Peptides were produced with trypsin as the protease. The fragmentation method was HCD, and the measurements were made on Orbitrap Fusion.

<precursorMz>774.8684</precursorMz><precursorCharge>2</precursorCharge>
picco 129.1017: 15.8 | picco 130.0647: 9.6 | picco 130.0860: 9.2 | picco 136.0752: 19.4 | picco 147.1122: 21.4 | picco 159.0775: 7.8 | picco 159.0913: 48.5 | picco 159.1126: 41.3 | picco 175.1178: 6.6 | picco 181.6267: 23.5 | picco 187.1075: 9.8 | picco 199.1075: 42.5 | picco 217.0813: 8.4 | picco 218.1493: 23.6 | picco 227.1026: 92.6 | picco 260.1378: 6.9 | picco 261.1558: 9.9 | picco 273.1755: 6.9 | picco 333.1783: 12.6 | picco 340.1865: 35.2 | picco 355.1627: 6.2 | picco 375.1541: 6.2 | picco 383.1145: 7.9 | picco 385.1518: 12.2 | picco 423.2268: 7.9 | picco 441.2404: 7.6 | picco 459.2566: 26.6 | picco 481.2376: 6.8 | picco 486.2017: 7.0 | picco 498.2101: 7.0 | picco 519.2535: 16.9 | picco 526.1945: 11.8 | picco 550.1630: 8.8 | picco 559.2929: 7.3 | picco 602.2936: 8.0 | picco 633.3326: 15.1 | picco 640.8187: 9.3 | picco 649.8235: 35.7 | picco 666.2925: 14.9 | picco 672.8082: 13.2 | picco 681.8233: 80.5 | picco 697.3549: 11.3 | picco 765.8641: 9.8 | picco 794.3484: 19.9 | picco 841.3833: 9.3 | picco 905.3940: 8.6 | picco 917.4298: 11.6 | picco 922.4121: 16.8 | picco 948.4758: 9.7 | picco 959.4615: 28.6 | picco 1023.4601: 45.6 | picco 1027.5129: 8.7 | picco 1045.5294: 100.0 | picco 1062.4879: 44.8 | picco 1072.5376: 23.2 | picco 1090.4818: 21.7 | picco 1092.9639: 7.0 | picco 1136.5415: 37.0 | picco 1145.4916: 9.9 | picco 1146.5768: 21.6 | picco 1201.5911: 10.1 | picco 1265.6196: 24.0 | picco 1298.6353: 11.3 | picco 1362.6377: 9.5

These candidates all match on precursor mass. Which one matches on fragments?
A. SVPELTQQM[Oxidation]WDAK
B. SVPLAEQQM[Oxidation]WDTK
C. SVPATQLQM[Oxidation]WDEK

SVPELTQQM[Oxidation]WDAK, choice A.

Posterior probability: 99%
Fragment annotation:
ion	m/z
y1-H2O	129.1017
y1-NH3	130.0860
y1	147.1122
imm W	159.0913
a2	159.1126
b2	187.1075
y2	218.1493
y3	333.1783
internal PEL	340.1865
y4	519.2535
y5-CH4SO	602.2936
y11-CH4SO 2+	649.8235
y5	666.2925
y11-H2O 2+	672.8082
y11 2+	681.8233
internal PELTQQ	697.3549
p-H2O 2+	765.8641
y6	794.3484
y7-NH3	905.3940
y7	922.4121
y8-CH4SO	959.4615
y8	1023.4601
y9-CH4SO	1072.5376
y9	1136.5415
y10-CH4SO	1201.5911
y11-CH4SO	1298.6353
y11	1362.6377